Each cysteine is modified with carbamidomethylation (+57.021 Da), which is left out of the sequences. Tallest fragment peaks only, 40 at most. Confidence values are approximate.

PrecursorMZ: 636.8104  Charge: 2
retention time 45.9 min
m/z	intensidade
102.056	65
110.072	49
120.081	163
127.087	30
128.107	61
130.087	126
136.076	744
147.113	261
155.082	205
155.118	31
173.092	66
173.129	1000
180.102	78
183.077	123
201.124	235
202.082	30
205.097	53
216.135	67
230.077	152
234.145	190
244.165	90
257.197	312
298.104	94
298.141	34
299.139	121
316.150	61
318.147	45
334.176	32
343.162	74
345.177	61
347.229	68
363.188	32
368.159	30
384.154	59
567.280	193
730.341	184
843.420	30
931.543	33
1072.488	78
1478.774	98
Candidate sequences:
* SIDNLYGFESK [99%]
Modified residues: none | Elemental formula: C57H85N13O20 | Mass error: +2.2 ppm | Share of listed intensity explained: 71% | Cleavages seen: 8 of 10 | Source protein: Glycine dehydrogenase subunit 1 (gcvP1, S5ZVJ8) | Protein positions: 23-33 | Observed mass: 1271.606 Da
Matched peaks: 147.113 is y1 +K, 234.145 is y2 +S, 363.188 is y3 +E, 567.280 is y5 +GF, 730.341 is y6 +Y, 843.420 is y7 +L, 1072.488 is y9 +DN, 201.124 is b2 +SI, 316.150 is b3 +D, 130.087 is y1-NH3, 216.135 is y2-H2O, 345.177 is y3-H2O, 298.141 is b3-H2O, 173.129 is a2, 202.082 is internal DN-CO, 205.097 is internal GF, 230.077 is internal DN, 334.176 is internal LYG, 343.162 is internal IDN, 368.159 is internal YGF, 102.056 is imm E, 120.081 is imm F, 136.076 is imm Y

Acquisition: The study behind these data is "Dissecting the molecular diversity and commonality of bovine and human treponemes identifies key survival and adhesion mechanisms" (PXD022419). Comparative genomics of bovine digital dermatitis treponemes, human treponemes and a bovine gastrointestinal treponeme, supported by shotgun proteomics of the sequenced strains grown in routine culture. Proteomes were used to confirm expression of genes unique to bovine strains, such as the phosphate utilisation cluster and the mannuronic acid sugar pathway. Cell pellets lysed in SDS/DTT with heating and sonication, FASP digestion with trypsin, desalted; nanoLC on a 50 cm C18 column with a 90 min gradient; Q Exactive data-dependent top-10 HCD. Sample conditions: organism: Treponema pedis; material: cell pellet. Cleavage enzyme: trypsin. Note that the instrument was Q Exactive.